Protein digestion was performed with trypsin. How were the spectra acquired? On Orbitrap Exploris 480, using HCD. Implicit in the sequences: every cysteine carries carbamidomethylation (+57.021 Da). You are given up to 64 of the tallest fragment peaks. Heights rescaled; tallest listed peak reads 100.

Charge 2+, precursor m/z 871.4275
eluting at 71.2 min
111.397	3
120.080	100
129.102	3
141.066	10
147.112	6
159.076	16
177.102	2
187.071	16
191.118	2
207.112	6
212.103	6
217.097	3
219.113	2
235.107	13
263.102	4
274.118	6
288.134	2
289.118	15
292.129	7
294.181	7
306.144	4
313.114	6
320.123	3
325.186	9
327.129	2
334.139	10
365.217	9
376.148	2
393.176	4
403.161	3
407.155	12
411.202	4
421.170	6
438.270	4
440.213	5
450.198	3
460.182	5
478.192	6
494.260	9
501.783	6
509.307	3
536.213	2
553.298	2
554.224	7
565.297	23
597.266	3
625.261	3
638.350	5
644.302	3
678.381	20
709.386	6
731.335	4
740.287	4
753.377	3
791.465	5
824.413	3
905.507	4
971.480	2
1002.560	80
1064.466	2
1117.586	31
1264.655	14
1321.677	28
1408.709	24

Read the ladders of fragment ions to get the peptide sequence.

The neutral mass of the precursor (m/z 871.4275, 2+) is 1740.840 Da.

With water plus a proton (19.018) as the starting point, the y ladder from the C-terminus reads:
y1 147.112: +128.094 = K
y2 294.181: +147.069 = F
y3 365.217: +71.036 = A
y4 494.260: +129.043 = E
y5 565.297: +71.037 = A
y6 678.381: +113.084 = L/I
y7 791.465: +113.084 = L/I
y8 905.507: +114.042 = N
y9 1002.560: +97.053 = P
y10 1117.586: +115.026 = D
y11 1264.655: +147.069 = F
y12 1321.677: +57.022 = G
y13 1408.709: +87.032 = S
Between the last y ion and the whole peptide (MH+): 333.14 = a gap consistent with F + W

b ions in order from the N-terminus, measured from a proton (1.007):
b ion 187.071: +186.064 = a gap consistent with W, or A + D, or E + G
b ion 334.139: +147.068 = F
b ion 421.170: +87.031 = S
b ion 478.192: +57.022 = G
b ion 625.261: +147.069 = F
b ion 740.287: +115.026 = D
b ion 1064.466: +324.179 = a gap of unknown composition

Reading, N- to C-terminus: {186.064}FSGFDPNLLAEAFK (unresolved stretches are given as masses). Each L may be isoleucine.

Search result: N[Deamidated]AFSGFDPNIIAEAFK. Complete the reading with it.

186.064 Da is N[Deamidated]A, whose residues add up to 186.064.
Its calculated mass is 1740.836 Da, and the precursor gives 1740.840.

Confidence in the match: 0.99
Peak identities: {"y1+": 147.112, "y2+": 294.181, "y3+": 365.217, "y4+": 494.260, "y5+": 565.297, "y6+": 678.381, "y7+": 791.465, "y8+": 905.507, "y9+": 1002.560, "y9++": 501.783, "y10+": 1117.586, "y11+": 1264.655, "y12+": 1321.677, "y13+": 1408.709, "b2+": 187.071, "b3+": 334.139, "b4+": 421.170, "b5+": 478.192, "b6+": 625.261, "b7+": 740.287, "b10+": 1064.466, "y1-H2O+": 129.102, "b4-H2O+": 403.161, "b5-H2O+": 460.182, "a2+": 159.076, "a3+": 306.144, "a4+": 393.176, "a5+": 450.198, "a6+": 597.266, "internal AF-CO": 191.118, "internal FS-CO": 207.112, "internal PN": 212.103, "internal FS-H2O": 217.097, "internal AF": 219.113, "internal FS": 235.107, "internal FD": 263.102, "internal FSG-H2O": 274.118, "internal FSG": 292.129, "internal GFD": 320.123, "internal PNI": 325.186, "internal DPN": 327.129, "internal SGFD": 407.155, "internal PNII": 438.270, "internal DPNI": 440.213, "internal PNIIA": 509.307, "internal PNIIAE": 638.350, "immonium F": 120.080}